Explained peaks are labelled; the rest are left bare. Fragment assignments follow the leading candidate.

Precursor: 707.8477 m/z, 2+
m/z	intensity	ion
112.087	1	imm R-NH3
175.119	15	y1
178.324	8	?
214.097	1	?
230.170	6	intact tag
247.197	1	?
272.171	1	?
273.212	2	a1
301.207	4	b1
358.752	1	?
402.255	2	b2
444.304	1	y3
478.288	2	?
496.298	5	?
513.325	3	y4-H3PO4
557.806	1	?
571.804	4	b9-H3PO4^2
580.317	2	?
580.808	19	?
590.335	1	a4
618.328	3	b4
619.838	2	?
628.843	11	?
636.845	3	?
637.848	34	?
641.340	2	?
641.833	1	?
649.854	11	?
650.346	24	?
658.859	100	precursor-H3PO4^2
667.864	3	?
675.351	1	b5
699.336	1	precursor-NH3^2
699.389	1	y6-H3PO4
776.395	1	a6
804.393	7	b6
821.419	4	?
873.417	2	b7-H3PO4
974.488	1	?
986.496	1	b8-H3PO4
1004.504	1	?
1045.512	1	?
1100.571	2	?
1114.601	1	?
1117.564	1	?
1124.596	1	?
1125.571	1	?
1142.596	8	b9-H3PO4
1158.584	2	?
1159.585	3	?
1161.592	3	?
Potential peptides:
#1 (tmt)-ATSEGES(ph)LRR (99%)
Modifications: a TMT 6/10/11-plex tag on the N-terminus and phosphorylation on S7 | Elemental formula: C51[13C]4H97N17[15N]O23P | Calculated mass: 1413.6816 Da | Mass error: -0.5 ppm | Explained intensity: 52% | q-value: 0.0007 | Protein's organism: Mus musculus | Precursor neutral mass: 1413.681 Da | Order taken from the database: S3-E4, L8-R9

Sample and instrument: organism=Mus musculus. The sample: strain: C57BL/6J; material: quadriceps muscle; extract: TiO2 phosphopeptide enrichment (acetyl-lysine flow-through); sex: female; mixed groups: young, aged, aged + Corylin, pooled reference. Enzymatic digestion was performed using trypsin. Measurements were performed with Orbitrap Fusion Lumos as the instrument.